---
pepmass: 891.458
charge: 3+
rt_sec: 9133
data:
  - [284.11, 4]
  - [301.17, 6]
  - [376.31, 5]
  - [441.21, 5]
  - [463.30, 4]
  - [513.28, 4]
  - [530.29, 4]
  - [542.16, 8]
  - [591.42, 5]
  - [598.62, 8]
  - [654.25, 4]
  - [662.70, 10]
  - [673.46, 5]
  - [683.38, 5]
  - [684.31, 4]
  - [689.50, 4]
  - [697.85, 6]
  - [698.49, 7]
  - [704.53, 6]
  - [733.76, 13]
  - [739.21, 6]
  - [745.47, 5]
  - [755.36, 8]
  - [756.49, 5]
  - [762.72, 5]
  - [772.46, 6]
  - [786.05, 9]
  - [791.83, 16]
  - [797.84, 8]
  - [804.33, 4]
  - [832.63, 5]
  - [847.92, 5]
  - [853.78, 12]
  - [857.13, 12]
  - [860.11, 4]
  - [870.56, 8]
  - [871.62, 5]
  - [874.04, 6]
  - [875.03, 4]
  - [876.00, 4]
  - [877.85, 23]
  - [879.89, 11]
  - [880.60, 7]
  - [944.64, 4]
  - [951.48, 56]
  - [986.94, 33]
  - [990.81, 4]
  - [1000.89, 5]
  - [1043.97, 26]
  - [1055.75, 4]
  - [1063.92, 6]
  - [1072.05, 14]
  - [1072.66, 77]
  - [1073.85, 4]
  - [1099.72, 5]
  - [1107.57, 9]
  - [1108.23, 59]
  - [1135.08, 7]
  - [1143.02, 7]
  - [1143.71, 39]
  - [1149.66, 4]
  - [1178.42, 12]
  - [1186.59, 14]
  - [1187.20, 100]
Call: NWSAAGNAFC(+57.02)QAAQLHLQLQSK(+229.16)
How sure: 0.99
Other candidates: none close
Modifications: carbamidomethylation on C10 and a TMT 6/10/11-plex tag on K22
Elemental formula: C114[13C]4H183N34[15N]O34S
Calculated mass: 2671.3492 Da
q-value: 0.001
Precursor neutral mass: 2671.352 Da
Residues the ladder does not order: C10-Q11, L15-L17
Explained peaks:
376.31  y1
463.30  y2
591.42  y3
704.53  y4
832.63  y5
598.62  y8^2
662.70  y9^2
733.76  y11^2
877.85  y13^2
951.48  y14^2
986.94  y15^2
1043.97  y16^2
1072.05  y17^2
1107.57  y18^2
1143.02  y19^2
1186.59  y20^2
791.83  y20^3
853.78  y21^3
301.17  b2
530.29  b5
772.46  b8
284.11  b2-17
441.21  b4-18
513.28  b5-17
683.38  b7-18
755.36  b8-17
756.49  b8-17 iso1

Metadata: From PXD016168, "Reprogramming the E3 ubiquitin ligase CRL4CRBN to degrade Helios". Sampled organism(s): Homo sapiens. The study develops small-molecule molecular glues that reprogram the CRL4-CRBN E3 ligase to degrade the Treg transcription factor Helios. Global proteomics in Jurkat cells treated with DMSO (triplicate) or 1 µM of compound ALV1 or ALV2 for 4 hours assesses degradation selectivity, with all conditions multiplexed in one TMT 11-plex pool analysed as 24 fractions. Conditions of this sample: run type: fraction series; strain: Jurkat; material: cells; health: T-cell acute lymphoblastic leukemia cell line; time: 4 hours; tmt channels: vehicle (DMSO) x3, ALV1 1 µM, ALV2 1 µM; fraction: 22. Cleavage enzyme: trypsin. Recorded with CID fragmentation (instrument: Orbitrap Fusion Lumos). Fragment m/z values are accurate only to about 0.5.